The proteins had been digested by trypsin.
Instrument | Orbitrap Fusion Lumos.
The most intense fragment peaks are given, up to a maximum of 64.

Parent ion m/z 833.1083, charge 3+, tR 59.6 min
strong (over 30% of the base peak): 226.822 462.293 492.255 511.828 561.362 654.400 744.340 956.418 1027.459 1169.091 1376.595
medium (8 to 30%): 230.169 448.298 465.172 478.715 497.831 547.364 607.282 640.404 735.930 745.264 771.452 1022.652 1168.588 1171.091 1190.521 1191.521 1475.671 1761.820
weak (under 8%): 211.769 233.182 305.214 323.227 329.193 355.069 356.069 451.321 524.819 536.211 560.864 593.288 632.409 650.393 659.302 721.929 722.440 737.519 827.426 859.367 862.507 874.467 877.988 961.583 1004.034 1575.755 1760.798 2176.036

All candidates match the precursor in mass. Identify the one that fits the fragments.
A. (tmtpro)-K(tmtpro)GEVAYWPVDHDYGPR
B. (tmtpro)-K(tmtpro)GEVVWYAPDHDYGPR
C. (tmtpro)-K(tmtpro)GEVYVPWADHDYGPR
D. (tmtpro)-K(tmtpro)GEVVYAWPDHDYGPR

B, peptide (tmtpro)-K(tmtpro)GEVVWYAPDHDYGPR. Count the b and y ions that match: 12 for A, 20 for B, 11 for C and 16 for D.

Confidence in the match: confident
Fragment ions: whole tag at 305.214; y3+ at 329.193; b3++ at 462.293; int PDHD at 465.172; y8++ at 478.715; y4+ at 492.255; b4++ at 511.828; b5++ at 561.362; y5+ at 607.282; b6++ at 654.400; b7++ at 735.930; b1+ at 737.519; y6+ at 744.340; b8++ at 771.452; precursor-NH3+++ at 827.426; y7+ at 859.367; y8+ at 956.418; b4+ at 1022.652; y9+ at 1027.459; y10+ at 1190.521; y10+ iso1 at 1191.521; y11+ at 1376.595; y12+ at 1475.671; y15+ at 1760.798